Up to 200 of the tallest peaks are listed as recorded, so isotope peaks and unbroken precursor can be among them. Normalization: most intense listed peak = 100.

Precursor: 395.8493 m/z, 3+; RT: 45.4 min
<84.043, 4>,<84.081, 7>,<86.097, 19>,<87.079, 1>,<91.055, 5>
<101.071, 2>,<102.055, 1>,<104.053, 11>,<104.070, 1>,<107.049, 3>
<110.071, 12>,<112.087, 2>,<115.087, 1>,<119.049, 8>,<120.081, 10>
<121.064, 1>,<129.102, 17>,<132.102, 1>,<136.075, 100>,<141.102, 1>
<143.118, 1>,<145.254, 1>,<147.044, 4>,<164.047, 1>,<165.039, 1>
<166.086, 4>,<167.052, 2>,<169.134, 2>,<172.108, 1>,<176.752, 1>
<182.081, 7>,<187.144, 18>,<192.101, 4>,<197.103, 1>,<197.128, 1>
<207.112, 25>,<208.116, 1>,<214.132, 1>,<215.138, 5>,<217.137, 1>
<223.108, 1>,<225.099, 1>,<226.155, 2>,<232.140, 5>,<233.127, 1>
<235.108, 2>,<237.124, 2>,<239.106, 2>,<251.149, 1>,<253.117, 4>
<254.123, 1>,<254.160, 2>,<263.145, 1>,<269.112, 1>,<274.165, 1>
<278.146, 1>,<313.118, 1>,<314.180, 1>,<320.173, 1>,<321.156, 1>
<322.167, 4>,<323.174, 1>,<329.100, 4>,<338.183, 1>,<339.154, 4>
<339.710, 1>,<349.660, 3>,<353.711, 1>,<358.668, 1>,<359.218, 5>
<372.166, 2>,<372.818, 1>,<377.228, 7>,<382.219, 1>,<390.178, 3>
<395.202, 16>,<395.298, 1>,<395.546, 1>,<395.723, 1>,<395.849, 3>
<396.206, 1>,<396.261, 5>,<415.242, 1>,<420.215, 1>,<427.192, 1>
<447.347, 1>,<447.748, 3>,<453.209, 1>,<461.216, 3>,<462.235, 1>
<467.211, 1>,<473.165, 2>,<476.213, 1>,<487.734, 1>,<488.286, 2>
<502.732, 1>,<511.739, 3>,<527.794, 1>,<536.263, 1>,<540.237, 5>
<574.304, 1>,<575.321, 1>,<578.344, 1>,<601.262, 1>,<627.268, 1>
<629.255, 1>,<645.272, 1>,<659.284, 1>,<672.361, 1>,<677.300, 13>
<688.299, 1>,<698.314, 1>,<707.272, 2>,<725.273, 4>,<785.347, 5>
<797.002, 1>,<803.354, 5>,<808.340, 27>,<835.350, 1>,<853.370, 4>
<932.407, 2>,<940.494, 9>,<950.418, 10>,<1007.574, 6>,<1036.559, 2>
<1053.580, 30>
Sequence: YTLMHRDSY
How sure: 99%
Next best: none close
Modifications: none; Formula: C52H76N14O16S; Calculated monoisotopic mass: 1184.5284 Da; Share of listed intensity explained: 45%; Neutral mass: 1184.526 Da
What each peak is: 136.075 [immonium Y], 808.340 [y(6)], 86.097 [immonium L/I], 187.144 [internal TL-CO], 677.300 [y(5)], 110.071 [immonium H], 104.053 [immonium M], 182.081 [y(1)], 215.138 [internal TL], 540.237 [y(4)], 339.154 [y(5)++], 390.178 [parent-NH3+++], 395.849 [parent+++], 461.216 [y(7)++], 511.739 [y(8)++], 237.124 [a(2)], 112.087 [immonium R-NH3], 197.128 [internal TL-H2O], 269.112 [y(2)], 659.284 [y(5)-H2O], 502.732 [b(8)++]

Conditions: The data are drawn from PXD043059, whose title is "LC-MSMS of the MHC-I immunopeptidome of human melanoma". Species sampled: Homo sapiens. Peptides analyzed as is, no protease digest. Instrument of acquisition: orbitrap.